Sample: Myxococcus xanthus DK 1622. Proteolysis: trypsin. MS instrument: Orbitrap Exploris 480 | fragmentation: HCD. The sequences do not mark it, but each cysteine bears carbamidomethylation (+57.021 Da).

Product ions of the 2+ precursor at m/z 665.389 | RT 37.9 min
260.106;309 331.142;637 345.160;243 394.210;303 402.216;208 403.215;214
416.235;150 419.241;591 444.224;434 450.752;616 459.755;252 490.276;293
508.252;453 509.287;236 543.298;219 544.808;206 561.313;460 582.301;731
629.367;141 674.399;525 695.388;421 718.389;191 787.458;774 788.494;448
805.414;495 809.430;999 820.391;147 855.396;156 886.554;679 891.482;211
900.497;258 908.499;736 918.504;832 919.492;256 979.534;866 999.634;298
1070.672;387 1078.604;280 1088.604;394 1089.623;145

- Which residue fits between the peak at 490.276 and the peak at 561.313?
  Observed difference: 71.037. Matching residue: alanine (A). Residue mass: 71.037.

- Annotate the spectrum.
  y(4) (490.28); y(5) +A (561.31); y(6) +L (674.40); y(8) +VL (886.55); y(9) +L (999.63); y(10) +A (1070.67); b(2) +VC (260.11); b(3) +A (331.14); b(4) +L (444.22); b(5) +V (543.30); a(4) (416.24); internal-CAL (345.16)

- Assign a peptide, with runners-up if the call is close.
    VCALVLLAPAFR (prob. 98%)
Apparently also in the isolation window: AHGIEPISLVAVNLYPFR (3+), giving y(3) (419.24); b(5) (508.25); y(4) (582.30); y(5) (695.39); b(7) (718.39); b(8) (805.41); y(6) (809.43); y(7) (908.50); b(9) (918.50); y(8) (979.53); y(9) (1078.60); b(11) (1088.60)